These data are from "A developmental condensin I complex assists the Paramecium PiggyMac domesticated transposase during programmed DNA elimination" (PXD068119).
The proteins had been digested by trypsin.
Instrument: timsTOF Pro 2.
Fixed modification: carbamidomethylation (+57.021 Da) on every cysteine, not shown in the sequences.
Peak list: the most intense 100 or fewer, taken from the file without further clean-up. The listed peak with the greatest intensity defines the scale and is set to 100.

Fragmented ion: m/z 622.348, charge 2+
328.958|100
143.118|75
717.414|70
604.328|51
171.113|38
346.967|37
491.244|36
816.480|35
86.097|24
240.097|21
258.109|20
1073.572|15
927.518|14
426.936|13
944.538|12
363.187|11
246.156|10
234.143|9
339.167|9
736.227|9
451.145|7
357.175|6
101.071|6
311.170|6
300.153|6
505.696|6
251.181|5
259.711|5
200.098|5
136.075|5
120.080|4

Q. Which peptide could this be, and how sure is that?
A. AVEQVLIQESK (firm)

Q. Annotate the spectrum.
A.
- L/I immonium, 86.10
- Q immonium, 101.07
- a2, 143.12
- b2, 171.11
- y2, 234.14
- internal EQ-H2O, 240.10
- internal EQ, 258.11
- b3, 300.15
- internal VEQ-H2O, 339.17
- internal VEQ, 357.18
- y3, 363.19
- y4, 491.24
- y5, 604.33
- y6, 717.41
- y7, 816.48
- y8-NH3, 927.52
- y8, 944.54
- y9, 1073.57

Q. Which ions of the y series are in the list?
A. y2, y3, y4, y5, y6, y7, y8 and y9.